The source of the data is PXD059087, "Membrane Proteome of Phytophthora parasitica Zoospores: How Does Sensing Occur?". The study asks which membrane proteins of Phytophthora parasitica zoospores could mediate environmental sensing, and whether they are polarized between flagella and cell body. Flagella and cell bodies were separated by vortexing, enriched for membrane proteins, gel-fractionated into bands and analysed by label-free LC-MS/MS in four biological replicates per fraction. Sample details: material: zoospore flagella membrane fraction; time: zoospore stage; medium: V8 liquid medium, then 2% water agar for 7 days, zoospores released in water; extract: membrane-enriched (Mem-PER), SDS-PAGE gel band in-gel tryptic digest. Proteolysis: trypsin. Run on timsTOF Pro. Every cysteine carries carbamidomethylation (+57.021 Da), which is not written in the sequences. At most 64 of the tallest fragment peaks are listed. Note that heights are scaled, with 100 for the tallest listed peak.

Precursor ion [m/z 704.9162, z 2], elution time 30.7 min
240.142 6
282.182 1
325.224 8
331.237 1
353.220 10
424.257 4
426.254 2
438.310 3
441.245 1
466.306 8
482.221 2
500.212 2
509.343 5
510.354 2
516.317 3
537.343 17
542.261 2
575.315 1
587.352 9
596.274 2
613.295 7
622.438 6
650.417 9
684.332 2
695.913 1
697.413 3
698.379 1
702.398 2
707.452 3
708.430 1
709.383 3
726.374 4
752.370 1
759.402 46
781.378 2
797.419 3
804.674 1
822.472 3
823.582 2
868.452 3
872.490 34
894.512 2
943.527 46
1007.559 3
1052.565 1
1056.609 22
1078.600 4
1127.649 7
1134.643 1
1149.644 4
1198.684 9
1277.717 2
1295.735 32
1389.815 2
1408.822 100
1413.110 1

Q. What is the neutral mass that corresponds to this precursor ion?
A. M = (m/z − 1.00728) × 2 = 1407.818 Da.

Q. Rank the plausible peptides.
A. LPAALALGDANAAIK
Confidence in the match: 0.99

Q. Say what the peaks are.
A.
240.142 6 unassigned
282.182 1 b3
325.224 8 a4
331.237 1 y3
353.220 10 b4
424.257 4 PAALA internal
426.254 2 unassigned
438.310 3 a5
441.245 1 unassigned
466.306 8 b5
482.221 2 unassigned
500.212 2 unassigned
509.343 5 unassigned
510.354 2 unassigned
516.317 3 y5
537.343 17 b6
542.261 2 unassigned
575.315 1 unassigned
587.352 9 y6
596.274 2 unassigned
613.295 7 unassigned
622.438 6 unassigned
650.417 9 b7
684.332 2 unassigned
695.913 1 precursor-18^2+
697.413 3 unassigned
698.379 1 unassigned
702.398 2 unassigned
707.452 3 b8
708.430 1 unassigned
709.383 3 unassigned
726.374 4 unassigned
752.370 1 unassigned
759.402 46 y8
781.378 2 unassigned
797.419 3 unassigned
804.674 1 unassigned
822.472 3 b9
823.582 2 unassigned
868.452 3 unassigned
872.490 34 y9
894.512 2 unassigned
943.527 46 y10
1007.559 3 b11
1052.565 1 unassigned
1056.609 22 y11
1078.600 4 b12
1127.649 7 y12
1134.643 1 unassigned
1149.644 4 b13
1198.684 9 y13
1277.717 2 y14-18
1295.735 32 y14
1389.815 2 unassigned
1408.822 100 precursor
1413.110 1 unassigned